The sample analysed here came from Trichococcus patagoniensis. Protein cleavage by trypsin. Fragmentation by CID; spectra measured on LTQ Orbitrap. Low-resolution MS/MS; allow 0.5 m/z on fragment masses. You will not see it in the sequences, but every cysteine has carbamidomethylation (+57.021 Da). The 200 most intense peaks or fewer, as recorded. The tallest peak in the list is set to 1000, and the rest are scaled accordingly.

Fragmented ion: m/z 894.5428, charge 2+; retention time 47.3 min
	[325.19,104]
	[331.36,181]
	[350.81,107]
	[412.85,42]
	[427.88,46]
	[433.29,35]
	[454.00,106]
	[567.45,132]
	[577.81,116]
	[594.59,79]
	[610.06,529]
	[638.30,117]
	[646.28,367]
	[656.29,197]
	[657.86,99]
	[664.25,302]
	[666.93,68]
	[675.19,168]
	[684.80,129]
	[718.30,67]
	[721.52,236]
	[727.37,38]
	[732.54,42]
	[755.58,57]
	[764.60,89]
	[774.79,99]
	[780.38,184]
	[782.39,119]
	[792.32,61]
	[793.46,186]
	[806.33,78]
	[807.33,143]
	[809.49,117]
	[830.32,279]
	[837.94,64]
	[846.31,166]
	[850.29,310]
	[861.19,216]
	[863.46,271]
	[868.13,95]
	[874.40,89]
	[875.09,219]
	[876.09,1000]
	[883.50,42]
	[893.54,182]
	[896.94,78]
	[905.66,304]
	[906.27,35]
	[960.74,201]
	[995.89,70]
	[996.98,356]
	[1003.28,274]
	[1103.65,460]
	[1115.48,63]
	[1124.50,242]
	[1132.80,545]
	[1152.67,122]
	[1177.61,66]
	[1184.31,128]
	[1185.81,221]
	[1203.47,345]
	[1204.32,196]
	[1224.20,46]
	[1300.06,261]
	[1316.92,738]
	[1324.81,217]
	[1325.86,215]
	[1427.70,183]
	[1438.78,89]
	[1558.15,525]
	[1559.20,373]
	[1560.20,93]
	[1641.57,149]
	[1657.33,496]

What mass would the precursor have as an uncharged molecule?
1787.071 Da, found by subtracting 1.00728 from the m/z and multiplying the difference by 2.

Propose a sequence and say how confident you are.
TKLEIANILKAEGFIK
Conf.: almost certain, 99%
Close rivals: none

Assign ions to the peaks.
325.19 b3-H2O, 567.45 b5-H2O, 638.30 b6-H2O, 656.29 b6, 664.25 y6, 780.38 y14^2, 792.32 y7, 883.50 b8, 905.66 y8, 1132.80 y10, 1185.81 y11-H2O, 1203.47 y11, 1204.32 y11 iso1, 1316.92 y12, 1324.81 b12, 1325.86 b12 iso1

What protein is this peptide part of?
Small ribosomal subunit protein uS8 (rpsH, A0A2T5IPA9), residues 32 to 47.

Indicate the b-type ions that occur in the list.
b6, b8 and b12.